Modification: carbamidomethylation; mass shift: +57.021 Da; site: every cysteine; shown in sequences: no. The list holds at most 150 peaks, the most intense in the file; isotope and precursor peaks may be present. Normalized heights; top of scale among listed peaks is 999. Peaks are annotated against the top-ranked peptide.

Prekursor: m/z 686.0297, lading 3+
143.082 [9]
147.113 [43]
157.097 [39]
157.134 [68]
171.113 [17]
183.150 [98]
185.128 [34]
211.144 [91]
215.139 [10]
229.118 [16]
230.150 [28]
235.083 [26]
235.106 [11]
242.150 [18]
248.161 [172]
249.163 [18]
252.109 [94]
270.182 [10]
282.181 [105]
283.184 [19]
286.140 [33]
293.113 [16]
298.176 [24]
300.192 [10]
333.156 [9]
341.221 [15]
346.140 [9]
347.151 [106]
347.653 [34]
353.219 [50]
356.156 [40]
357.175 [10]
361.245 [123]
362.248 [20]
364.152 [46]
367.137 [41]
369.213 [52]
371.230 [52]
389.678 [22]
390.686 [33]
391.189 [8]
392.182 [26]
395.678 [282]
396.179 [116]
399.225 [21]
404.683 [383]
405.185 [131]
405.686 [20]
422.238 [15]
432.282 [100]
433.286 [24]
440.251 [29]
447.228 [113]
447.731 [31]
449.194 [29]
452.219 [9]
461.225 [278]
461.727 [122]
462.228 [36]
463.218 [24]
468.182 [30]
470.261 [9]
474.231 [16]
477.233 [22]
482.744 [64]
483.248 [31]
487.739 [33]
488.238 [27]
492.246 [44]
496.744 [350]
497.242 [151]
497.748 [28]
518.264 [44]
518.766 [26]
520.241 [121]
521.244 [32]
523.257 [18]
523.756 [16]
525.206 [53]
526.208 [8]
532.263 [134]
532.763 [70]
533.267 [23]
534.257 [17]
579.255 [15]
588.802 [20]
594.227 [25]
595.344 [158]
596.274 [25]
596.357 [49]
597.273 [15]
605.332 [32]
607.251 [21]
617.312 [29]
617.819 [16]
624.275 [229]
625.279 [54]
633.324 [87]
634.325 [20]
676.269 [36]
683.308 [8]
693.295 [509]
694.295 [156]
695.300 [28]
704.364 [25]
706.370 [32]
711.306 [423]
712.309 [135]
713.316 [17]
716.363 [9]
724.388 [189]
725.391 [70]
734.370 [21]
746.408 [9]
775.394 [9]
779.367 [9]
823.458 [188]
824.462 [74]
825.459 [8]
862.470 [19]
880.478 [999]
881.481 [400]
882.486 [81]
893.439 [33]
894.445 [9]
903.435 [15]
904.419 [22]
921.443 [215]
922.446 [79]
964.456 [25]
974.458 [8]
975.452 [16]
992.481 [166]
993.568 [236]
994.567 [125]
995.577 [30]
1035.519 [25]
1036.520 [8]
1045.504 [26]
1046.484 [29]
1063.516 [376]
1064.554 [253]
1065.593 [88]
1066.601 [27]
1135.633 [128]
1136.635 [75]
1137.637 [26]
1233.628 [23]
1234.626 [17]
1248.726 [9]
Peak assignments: y8 (880.478), b7-H2O (693.295), b7 (711.306), y8 isotope (881.481), b8(2+) (404.683), b11 (1063.516), b10(2+) (496.744), b8-H2O(2+) (395.678), b9(2+) (461.225), y9 (993.568), b6 (624.275), b9 (921.443), y6 (724.388), y7 (823.458), y2 (248.161), b10 (992.481), y5 (595.344), b7-H2O isotope (694.295), b10(2+) isotope (497.242), b7 isotope (712.309), b11(2+) (532.263), b8(2+) isotope (405.185), y11 (1135.633), y9 isotope (994.567), y3 (361.245), b9(2+) isotope (461.727), b8-H2O(2+) isotope (396.179), b7-H2O(2+) (347.151), internal PLA (282.181), y4 (432.282), internal PL-CO (183.150), b2 (252.109), internal PL (211.144), y8 2nd isotope (882.486), b9 isotope (922.446), y11 isotope (1136.635), y7 isotope (824.462), b11(2+) isotope (532.763), y6 isotope (725.391), internal LA-CO (157.134), b6 isotope (625.279), b5 (525.206), internal SPLA (369.213), internal PLAA (353.219), y5 isotope (596.357), internal EYA (364.152), y1 (147.113), b3 (367.137), b7(2+) (356.156), internal GV (157.097), b9(2+) 2nd isotope (462.228), b7-H2O(2+) isotope (347.653), internal LA (185.128), internal GVE (286.140), b10-H2O(2+) (487.739), a9 (893.439), b4 (468.182), y9 2nd isotope (995.577), b11-NH3 (1046.484), b13(2+) (617.312), b7-H2O 2nd isotope (695.300), y2-H2O (230.150), b10(2+) 2nd isotope (497.748), b10-H2O(2+) isotope (488.238), b11-H2O (1045.504), y11 2nd isotope (1137.637), internal VEY (392.182), b2-NH3 (235.083), a11 (1035.519), a6 (596.274), internal VEYA (463.218), y5(2+) (298.176), y4 isotope (433.286), b13 (1233.628), b11(2+) 2nd isotope (533.267), b9-NH3 (904.419), internal EYAI (477.233), b6-NH3 (607.251), internal IGVE (399.225), y3 isotope (362.248), b8(2+) 2nd isotope (405.686), b12(2+) (588.802), y8-H2O (862.470), internal PLA isotope (283.184), b11-H2O(2+) (523.257), y2 isotope (249.163), internal AIG (242.150), b13 isotope (1234.626), internal IG (171.113), b7 2nd isotope (713.316), internal EY (293.113), internal VE (229.118), b11-H2O(2+) isotope (523.756), b13(2+) isotope (617.819), b10-NH3 (975.452), internal AIGV (341.221), b9-H2O (903.435), a6 isotope (597.273), internal YA (235.106), internal IT (215.139), internal IGV (270.182), a9 isotope (894.445), internal EYA-H2O (346.140), y12 (1248.726), internal AA (143.082), b9-H2O(2+) (452.219), b5 isotope (526.208), a11 isotope (1036.520), y7 2nd isotope (825.459), a7 (683.308)
Sequences that fit: {"NHDTGVSPLAAIGVEYAITK": 0.99}
Formula: C91H146N24O30 | Mass error: +1.7 ppm | Share of listed intensity explained: 87% | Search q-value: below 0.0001 | Protein match: Outer membrane protein A (ompA, A0A6L9JDQ2) | Observed mass: 2055.067 Da | Residues whose order the peaks leave open: N1-H2

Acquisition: Material from Photorhabdus laumondii was analysed. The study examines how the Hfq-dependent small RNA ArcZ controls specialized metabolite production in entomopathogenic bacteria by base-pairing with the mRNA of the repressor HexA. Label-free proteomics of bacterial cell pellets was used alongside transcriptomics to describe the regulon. Protease: trypsin. These spectra were measured on Q Exactive.